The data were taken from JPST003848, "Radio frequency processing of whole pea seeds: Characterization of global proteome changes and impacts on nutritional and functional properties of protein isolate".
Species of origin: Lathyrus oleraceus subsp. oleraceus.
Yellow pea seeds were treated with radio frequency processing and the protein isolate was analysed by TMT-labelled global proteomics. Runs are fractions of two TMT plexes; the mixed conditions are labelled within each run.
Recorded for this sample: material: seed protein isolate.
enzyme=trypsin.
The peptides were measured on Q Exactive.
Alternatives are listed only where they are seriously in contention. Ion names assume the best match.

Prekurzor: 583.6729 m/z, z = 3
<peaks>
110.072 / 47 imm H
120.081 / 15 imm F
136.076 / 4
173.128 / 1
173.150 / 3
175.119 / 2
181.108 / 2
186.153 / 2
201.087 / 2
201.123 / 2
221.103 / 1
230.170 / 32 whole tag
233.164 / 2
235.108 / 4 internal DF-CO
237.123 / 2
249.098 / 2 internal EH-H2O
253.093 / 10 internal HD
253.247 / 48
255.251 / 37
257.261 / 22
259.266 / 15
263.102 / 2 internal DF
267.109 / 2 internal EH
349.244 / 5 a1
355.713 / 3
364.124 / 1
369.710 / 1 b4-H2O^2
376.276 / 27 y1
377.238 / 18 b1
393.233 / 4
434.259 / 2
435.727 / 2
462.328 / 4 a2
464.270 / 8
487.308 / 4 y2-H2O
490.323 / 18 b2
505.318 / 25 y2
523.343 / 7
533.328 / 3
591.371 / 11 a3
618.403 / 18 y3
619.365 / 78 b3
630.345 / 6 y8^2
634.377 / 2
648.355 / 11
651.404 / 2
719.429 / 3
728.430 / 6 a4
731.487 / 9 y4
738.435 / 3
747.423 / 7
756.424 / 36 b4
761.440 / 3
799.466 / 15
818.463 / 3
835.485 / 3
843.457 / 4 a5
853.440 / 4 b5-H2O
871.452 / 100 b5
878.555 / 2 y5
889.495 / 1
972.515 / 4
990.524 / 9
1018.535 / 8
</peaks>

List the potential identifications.
[TMT6plex]-FLEHDFLLEK[TMT6plex]
Reliability: confident, 99%
Runners-up: none
Apparently also in the isolation window: [TMT6plex]-YAPSVAAEVTYDPSQFK[TMT6plex] [z=4] - b2 464.270, y2 523.343, b4 648.355, y3 651.404, y4 738.435, b5 747.423, b6 818.463, y5 835.485, b7 889.495, b8 1018.535